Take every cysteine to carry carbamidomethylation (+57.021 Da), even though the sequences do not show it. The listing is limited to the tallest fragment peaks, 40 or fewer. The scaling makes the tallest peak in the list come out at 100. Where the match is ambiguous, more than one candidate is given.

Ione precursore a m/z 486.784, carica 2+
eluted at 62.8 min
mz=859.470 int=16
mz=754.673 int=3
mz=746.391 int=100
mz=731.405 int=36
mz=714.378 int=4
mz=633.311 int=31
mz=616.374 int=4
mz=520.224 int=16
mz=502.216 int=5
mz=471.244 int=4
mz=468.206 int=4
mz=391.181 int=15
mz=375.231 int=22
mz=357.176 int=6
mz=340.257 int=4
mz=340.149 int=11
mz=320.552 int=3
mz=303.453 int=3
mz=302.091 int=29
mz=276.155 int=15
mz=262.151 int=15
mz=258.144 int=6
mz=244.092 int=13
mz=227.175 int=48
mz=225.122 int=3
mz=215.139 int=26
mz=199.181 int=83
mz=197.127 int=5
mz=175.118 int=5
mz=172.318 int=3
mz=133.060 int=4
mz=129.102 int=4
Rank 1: ILIIEDEK
Assignment confidence: confident
Close rivals: nothing close
Calculated monoisotopic mass: 971.5539 Da; Matched intensity: 64%; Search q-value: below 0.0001; Order not fixed by the main ion series: E7-K8
Ion assignments:
| m/z | ion |
|---|---|
| 129.102 | y1-H2O |
| 199.181 | a2 |
| 227.175 | b2 |
| 258.144 | y2-H2O |
| 276.155 | y2 |
| 340.257 | b3 |
| 391.181 | y3 |
| 471.244 | internal-IIED |
| 502.216 | y4-H2O |
| 520.224 | y4 |
| 633.311 | y5 |
| 746.391 | y6 |
| 859.470 | y7 |

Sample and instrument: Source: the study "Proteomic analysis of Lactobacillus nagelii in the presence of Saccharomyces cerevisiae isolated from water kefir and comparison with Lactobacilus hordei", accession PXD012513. The sample: organism: Liquorilactobacillus hordei; strain: TMW 1.1822; material: whole culture cells; treatment: none (single culture); time: 10 hour; medium: water kefir medium. The proteins were cleaved with trypsin. Tandem mass spectra were obtained on Q Exactive HF by means of HCD fragmentation.